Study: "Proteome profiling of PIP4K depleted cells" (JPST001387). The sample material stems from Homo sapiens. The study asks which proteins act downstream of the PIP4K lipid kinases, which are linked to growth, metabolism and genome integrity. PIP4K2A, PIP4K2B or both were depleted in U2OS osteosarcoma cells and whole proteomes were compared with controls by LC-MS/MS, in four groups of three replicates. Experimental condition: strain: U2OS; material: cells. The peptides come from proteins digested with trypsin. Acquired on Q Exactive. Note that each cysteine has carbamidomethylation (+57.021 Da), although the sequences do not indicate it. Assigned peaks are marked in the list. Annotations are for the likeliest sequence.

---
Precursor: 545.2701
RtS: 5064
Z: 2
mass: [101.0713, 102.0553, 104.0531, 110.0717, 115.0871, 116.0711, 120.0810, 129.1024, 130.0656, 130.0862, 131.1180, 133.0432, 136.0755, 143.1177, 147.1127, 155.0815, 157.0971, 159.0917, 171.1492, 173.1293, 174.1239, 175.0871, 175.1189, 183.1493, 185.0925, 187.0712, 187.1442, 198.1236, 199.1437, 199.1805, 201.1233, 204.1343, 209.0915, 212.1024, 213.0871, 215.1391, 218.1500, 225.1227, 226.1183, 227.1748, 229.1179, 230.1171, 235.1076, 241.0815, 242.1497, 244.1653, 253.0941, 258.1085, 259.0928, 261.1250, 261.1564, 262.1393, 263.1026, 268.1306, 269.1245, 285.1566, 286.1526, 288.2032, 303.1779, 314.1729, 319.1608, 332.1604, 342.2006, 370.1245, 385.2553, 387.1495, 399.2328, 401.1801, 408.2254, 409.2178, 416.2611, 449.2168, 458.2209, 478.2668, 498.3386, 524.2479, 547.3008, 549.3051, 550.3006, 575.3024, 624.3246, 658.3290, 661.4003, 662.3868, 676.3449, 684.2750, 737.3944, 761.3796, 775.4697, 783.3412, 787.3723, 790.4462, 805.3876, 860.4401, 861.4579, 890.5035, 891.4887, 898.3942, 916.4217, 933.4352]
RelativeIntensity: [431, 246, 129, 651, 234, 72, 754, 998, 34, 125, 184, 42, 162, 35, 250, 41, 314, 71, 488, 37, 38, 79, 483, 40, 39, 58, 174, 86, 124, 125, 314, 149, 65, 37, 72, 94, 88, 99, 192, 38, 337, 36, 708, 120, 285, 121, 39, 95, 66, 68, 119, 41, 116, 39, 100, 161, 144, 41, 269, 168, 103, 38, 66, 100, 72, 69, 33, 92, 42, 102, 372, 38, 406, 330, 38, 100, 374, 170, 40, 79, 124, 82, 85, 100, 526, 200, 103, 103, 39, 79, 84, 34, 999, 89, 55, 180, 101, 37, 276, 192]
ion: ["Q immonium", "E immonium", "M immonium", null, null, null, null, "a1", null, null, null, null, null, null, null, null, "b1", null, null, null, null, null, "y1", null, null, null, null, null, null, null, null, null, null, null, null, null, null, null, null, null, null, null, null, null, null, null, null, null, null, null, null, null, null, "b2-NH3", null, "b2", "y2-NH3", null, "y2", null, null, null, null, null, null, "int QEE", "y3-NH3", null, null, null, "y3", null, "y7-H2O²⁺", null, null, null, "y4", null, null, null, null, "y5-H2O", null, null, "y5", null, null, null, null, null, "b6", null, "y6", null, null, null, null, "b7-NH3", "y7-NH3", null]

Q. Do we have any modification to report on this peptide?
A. Yes. Modification entry: carbamylation on the N-terminus.

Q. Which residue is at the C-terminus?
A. Arginine (R)

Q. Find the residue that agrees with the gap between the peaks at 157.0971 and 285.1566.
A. Gap 128.0595: glutamine (Q), residue mass 128.0586.

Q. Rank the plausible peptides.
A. [Carbamyl]-LQEEMLQR, 90%

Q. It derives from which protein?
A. Vimentin (VIM, P08670), residues 189 to 196.